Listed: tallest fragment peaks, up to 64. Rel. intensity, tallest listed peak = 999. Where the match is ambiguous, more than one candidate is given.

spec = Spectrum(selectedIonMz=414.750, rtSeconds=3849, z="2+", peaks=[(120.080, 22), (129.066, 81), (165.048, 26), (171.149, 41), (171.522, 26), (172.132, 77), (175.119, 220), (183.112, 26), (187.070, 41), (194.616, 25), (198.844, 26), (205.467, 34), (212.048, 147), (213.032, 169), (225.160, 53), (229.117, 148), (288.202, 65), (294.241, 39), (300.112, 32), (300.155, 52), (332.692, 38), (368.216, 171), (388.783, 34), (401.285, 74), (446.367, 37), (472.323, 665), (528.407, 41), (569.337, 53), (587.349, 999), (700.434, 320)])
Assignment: GALDALLR
How sure: 0.99
Mods: none
Calculated monoisotopic mass: 827.4865 Da
Matched intensity: 72%
Backbone bonds with an ion: 6 of 7
Protein: 6,7-dimethyl-8-ribityllumazine synthase (ribH, A0A2K8UEQ9)
Location: 35-42
Taxon: Candidatus Thiodictyon
Neutral mass: 827.485 Da
Residues whose order the peaks leave open: G1-A2
Marked peaks:
b(2): 129.066
y(1): 175.119
int(DA): 187.070
int(LD): 229.117
y(2): 288.202
int(ALD): 300.155
y(3): 401.285
y(4): 472.323
y(5)-H2O: 569.337
y(5): 587.349
y(6): 700.434

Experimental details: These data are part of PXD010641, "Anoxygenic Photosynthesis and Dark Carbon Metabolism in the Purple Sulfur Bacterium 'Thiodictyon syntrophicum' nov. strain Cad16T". Sample from Candidatus Thiodictyon syntrophicum str. Cad16. Purple sulfur bacterium str. Cad16T cultures were incubated in dialysis bags in the Lake Cadagno chemocline for three months. Samples were taken during day (light) and night (dark) to compare the proteome by label-free quantitative proteomics. Recorded for this sample: strain: Cad16T; genome: GCA_002813775.1; material: cells from in situ dialysis bag culture; medium: autotrophic Pfennig's medium II; setting: Lake Cadagno chemocline, in situ. Digested with trypsin. Instrument: Q Exactive; fragmentation: HCD.